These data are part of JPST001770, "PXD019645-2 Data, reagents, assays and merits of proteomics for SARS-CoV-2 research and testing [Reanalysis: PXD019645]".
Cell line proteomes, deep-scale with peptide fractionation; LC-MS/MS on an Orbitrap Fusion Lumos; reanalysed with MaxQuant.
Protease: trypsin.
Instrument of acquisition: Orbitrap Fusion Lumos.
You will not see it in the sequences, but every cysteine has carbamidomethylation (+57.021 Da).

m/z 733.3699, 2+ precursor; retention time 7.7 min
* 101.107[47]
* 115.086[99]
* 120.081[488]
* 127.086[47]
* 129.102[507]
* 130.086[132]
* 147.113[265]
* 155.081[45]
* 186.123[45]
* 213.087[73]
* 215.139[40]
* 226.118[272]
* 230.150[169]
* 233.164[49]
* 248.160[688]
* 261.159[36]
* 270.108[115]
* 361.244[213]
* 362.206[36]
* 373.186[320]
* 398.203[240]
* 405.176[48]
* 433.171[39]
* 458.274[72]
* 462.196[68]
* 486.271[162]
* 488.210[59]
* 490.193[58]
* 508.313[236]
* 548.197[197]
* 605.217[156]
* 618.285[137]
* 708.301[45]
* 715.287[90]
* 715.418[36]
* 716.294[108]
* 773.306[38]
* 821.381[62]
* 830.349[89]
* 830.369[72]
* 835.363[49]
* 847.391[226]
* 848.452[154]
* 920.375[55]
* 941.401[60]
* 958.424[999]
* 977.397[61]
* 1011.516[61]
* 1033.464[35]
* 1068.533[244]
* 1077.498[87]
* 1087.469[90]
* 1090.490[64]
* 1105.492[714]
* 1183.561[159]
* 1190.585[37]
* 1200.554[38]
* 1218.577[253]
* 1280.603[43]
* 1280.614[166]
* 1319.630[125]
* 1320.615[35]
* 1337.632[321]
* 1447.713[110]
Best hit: KGPDGYDPQFITK (prob. 0.99)
Mods: none; Monoisotopic mass: 1464.7249 Da; Precursor mass error: +0.2 ppm; Explained intensity: 84%
Ions assigned: {"a1": 101.11, "imm(F)": 120.08, "int GP-CO": 127.09, "y1-H2O": 129.10, "y1-NH3": 130.09, "y1": 147.11, "int GP": 155.08, "b2": 186.12, "int PD": 213.09, "int IT": 215.14, "int PQ": 226.12, "y2-H2O": 230.15, "int FI-CO": 233.16, "y2": 248.16, "int FI": 261.16, "int GPD": 270.11, "y3": 361.24, "int FIT": 362.21, "int PQF": 373.19, "b4": 398.20, "int PDGY": 433.17, "int PQFI": 486.27, "int DPQF": 488.21, "y4": 508.31, "int PDGYD": 548.20, "b6": 618.29, "y6-H2O": 715.42, "b7-NH3": 716.29, "b8": 830.37, "y7": 848.45, "b9-NH3": 941.40, "b9": 958.42, "y8": 1011.52, "y9": 1068.53, "a10": 1077.50, "b10": 1105.49, "y10": 1183.56, "a11": 1190.59, "b11": 1218.58, "y11": 1280.61, "b12": 1319.63, "y12-NH3": 1320.62, "y12": 1337.63}